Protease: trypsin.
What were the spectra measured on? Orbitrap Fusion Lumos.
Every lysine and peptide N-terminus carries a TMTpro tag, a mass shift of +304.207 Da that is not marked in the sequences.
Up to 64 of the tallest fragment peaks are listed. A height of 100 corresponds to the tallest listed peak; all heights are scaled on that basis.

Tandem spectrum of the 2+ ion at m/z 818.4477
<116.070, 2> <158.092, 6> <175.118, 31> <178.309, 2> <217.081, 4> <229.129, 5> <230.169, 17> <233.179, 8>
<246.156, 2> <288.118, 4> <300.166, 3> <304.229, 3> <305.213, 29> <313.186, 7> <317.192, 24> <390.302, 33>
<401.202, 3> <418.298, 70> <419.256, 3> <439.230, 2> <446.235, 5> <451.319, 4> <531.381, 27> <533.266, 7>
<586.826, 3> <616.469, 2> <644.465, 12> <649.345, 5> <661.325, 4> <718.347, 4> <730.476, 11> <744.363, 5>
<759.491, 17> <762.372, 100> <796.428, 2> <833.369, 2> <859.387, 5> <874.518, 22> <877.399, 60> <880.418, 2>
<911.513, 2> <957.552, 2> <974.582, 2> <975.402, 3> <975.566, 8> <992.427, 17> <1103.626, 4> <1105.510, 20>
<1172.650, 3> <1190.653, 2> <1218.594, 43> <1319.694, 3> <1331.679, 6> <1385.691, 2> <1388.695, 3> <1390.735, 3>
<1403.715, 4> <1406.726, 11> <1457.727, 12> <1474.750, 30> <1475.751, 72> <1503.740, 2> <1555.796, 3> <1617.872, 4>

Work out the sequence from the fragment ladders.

Precursor record: m/z 818.4477 | charge 2+ | neutral mass 1634.881 Da.

y series, read from the C-terminus, starting from water plus a proton (19.018):
y1 175.118: +156.100 = R
y2 246.156: +71.038 = A
y3 317.192: +71.036 = A
y4 446.235: +129.043 = E
y5 533.266: +87.031 = S
y6 661.325: +128.059 = Q
y7 762.372: +101.047 = T
y8 877.399: +115.027 = D
y9 992.427: +115.028 = D
y10 1105.510: +113.083 = L/I
y11 1218.594: +113.084 = L/I
Whole peptide (MH+) minus the last y ion: 417.29 = L/I with the terminal +304.21

b ions, from the N-terminus, starting at a proton (1.007):
b1 418.298: +417.291 = L/I with the terminal +304.21
b2 531.381: +113.083 = L/I
b3 644.465: +113.084 = L/I
b4 759.491: +115.026 = D
b5 874.518: +115.027 = D
b6 975.566: +101.048 = T
b7 1103.626: +128.060 = Q
b8 1190.653: +87.027 = S
b9 1319.694: +129.041 = E
b10 1390.735: +71.041 = A
Beyond the last b ion, up to the whole peptide (MH+, less water): 227.14 = a gap that may be A + R, or L/I + N, or Q + V (this step gives no order)

The matched peptide is ILLDDTQSEAAR, calculated mass 1634.880 Da. The masses do not tell L from I, so that choice is not read from the ladders.

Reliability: very strong, 99%
Matched peaks: 158.092: y1-NH3 | 175.118: y1 | 217.081: DT internal | 229.129: y2-NH3 | 246.156: y2 | 288.118: SEA internal | 300.166: y3-NH3 | 305.213: cleaved tag | 317.192: y3 | 390.302: a1 | 418.298: b1 | 446.235: y4 | 531.381: b2 | 533.266: y5 | 616.469: a3 | 644.465: b3 | 661.325: y6 | 744.363: y7-H2O | 759.491: b4 | 762.372: y7 | 859.387: y8-H2O | 874.518: b5 | 877.399: y8 | 957.552: b6-H2O | 975.402: y9-NH3 | 975.566: b6 | 992.427: y9 | 1103.626: b7 | 1105.510: y10 | 1172.650: b8-H2O | 1190.653: b8 | 1218.594: y11 | 1319.694: b9 | 1390.735: b10